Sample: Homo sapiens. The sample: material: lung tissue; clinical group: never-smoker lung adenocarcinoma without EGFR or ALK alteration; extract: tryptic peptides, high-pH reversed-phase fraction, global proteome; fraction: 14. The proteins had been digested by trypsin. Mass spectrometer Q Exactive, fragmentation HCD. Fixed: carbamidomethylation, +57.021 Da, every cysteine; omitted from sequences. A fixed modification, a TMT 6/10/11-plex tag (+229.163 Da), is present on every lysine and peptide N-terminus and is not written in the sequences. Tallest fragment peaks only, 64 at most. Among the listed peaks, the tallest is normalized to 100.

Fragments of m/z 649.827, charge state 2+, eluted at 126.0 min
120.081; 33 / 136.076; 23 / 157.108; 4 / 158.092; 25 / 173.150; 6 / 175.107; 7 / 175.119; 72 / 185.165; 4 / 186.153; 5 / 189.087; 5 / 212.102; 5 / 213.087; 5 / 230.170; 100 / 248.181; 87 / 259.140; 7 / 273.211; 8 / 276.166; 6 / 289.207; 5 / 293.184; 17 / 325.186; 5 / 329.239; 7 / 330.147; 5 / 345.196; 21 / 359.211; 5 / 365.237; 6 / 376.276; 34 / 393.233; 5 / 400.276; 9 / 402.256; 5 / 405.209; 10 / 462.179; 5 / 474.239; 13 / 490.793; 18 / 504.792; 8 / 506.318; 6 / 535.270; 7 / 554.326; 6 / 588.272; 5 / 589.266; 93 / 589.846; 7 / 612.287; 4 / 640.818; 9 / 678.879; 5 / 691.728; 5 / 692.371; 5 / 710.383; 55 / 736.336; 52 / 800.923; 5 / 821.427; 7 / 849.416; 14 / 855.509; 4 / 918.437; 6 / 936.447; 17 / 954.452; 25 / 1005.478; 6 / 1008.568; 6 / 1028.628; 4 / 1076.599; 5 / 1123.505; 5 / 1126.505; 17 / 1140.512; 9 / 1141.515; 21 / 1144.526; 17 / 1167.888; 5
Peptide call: DEDFLSSTR
Probability correct: 99%
Modifications: only the fixed ones
Formula: C52[13C]4H88N13[15N]O21
Monoisotopic mass: 1297.6353 Da
Explained intensity: 57%
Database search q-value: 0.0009
Protein: Multiple PDZ domain protein (MPDZ, O75970)
Taxon: Homo sapiens
Residues the ladder does not order: none
Peak identities:
120.08: imm(F)
157.11: y1-H2O
158.09: y1-NH3
175.12: y1
189.09: int ST
230.17: cleaved tag
259.14: y2-NH3
276.17: y2
345.20: b1
474.24: b2
589.27: b3
640.82: precursor-H2O++
692.37: y6-H2O
710.38: y6
736.34: b4
821.43: a5
849.42: b5
918.44: b6-H2O
936.45: b6
954.45: y8
1005.48: b7-H2O